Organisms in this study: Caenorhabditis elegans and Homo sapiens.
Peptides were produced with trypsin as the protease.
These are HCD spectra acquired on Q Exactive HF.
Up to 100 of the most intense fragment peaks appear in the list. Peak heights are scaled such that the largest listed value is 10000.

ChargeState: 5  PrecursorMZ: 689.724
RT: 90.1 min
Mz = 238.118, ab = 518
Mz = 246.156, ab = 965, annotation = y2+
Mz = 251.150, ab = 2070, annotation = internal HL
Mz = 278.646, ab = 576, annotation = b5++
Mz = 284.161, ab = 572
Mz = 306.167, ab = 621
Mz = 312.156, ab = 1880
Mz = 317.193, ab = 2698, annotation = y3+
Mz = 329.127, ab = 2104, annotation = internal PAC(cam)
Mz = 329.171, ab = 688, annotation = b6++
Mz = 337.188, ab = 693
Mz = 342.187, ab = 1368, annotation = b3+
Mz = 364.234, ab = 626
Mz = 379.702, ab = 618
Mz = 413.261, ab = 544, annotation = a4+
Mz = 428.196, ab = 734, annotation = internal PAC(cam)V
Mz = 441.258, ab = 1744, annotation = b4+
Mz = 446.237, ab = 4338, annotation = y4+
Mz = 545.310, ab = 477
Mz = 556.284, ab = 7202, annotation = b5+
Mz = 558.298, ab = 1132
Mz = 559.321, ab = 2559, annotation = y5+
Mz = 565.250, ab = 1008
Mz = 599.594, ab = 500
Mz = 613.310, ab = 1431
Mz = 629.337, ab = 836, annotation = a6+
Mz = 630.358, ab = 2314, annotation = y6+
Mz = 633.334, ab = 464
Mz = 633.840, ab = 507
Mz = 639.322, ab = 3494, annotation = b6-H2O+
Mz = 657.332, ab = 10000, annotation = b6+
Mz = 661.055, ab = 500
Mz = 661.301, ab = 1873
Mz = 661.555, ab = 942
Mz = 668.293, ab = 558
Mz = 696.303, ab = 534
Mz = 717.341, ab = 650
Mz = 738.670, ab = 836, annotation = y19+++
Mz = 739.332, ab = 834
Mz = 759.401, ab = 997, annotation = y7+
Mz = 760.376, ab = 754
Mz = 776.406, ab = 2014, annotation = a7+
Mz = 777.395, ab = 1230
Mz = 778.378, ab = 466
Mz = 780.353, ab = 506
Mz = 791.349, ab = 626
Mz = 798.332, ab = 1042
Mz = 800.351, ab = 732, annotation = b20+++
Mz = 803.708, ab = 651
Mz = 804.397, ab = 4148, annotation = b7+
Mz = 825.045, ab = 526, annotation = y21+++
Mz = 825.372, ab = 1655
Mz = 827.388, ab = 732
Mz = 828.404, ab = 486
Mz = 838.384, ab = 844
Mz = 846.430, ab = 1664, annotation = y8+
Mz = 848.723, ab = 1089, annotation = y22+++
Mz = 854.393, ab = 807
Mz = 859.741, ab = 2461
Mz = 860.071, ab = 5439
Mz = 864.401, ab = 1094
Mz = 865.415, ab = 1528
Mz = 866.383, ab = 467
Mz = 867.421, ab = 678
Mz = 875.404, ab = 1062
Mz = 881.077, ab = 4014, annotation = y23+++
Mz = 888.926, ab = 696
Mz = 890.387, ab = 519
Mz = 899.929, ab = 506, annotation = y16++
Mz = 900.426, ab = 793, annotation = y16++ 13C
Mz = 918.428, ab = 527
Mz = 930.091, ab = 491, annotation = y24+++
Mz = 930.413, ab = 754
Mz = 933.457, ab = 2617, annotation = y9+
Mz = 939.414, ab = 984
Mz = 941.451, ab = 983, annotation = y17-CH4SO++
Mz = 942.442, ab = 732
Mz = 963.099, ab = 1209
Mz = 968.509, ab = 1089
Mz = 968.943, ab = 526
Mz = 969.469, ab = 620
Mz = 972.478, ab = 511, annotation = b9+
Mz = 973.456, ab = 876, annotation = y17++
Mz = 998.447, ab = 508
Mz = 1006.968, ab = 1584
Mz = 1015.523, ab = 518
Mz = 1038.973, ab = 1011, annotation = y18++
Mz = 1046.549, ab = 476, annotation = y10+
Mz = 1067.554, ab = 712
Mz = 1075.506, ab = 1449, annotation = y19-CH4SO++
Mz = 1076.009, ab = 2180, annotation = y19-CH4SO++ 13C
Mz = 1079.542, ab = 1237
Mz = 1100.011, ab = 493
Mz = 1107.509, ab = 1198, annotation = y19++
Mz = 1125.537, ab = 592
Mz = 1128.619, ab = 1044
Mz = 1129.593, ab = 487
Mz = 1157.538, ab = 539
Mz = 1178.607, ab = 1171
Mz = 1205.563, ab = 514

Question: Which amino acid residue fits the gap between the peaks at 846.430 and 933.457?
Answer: The two peaks differ by 87.027; this matches serine (S), residue mass 87.032.

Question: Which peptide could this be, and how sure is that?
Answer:
1) RANVDTFPAC(cam)VHMM(ox)SNEREHLSSEALEAAR, probable, 85%
2) RANVDTFPAC(cam)VHM(ox)MSNEREHLSSEALEAAR, unlikely, 15%

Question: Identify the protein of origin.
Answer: Large ribosomal subunit protein uL16 (rpl-10L, Q09533, Caenorhabditis elegans), residues 40 to 69.

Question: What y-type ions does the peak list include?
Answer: y2, y3, y4, y5, y6, y7, y8, y9, y10, y16, y17, y18, y19, y21, y22, y23 and y24.